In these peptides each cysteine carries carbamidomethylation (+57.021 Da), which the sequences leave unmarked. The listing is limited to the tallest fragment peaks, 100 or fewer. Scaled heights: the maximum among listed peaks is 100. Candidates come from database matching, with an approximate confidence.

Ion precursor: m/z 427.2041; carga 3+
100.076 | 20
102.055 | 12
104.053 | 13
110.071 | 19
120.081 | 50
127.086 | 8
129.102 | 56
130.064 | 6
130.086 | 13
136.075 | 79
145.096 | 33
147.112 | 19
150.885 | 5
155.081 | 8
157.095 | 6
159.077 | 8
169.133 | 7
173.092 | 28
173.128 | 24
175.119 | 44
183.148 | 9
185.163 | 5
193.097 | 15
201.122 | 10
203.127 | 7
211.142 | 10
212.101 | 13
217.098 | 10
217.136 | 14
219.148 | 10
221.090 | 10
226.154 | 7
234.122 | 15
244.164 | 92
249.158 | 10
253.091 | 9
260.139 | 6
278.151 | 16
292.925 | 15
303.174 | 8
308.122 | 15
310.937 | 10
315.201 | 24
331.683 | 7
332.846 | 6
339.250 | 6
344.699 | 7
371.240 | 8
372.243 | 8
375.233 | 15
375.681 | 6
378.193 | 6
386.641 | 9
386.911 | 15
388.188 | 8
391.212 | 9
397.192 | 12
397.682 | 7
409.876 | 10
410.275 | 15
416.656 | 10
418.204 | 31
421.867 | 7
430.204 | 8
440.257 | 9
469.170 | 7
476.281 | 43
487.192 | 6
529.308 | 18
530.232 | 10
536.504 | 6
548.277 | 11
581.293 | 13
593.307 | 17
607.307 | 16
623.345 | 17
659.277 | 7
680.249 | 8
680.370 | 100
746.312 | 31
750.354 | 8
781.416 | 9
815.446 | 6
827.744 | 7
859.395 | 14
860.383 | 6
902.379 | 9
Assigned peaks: 147.112 (y1), 278.151 (y2), 530.232 (y4), 659.277 (y5), 746.312 (y6), 859.395 (y7), 430.204 (y7++), 201.122 (b2), 750.354 (b7), 129.102 (y1-H2O), 130.086 (y1-NH3), 260.139 (y2-H2O), 173.128 (a2), 102.055 (immonium E), 104.053 (immonium M), 110.071 (immonium H), 136.075 (immonium Y)
Best match: LSGYLSEHDMK - confident
Elemental formula: C55H86N14O19S; Matched intensity: 25%; Source protein: Enoyl-CoA hydratase/3-hydroxyacyl-CoA dehydrogenase (BATR1942_14340, A0ABM5M0Z0); Residues whose order the peaks leave open: L1-S2, G3-Y4, H8-D9
Apparently also in the isolation window: ATGFTSIR (2+, m/z 426.73): 173.092 (b2), 175.119 (y1), 375.233 (y3), 476.281 (y4), 623.345 (y5), 680.370 (y6), 781.416 (y7)

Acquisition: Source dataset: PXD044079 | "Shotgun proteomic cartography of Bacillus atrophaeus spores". In terms of species, the sample is from Bacillus atrophaeus ATCC 9372. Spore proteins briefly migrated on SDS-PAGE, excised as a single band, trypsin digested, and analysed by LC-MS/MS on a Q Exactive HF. Proteins were digested with trypsin. MS used: Q Exactive HF.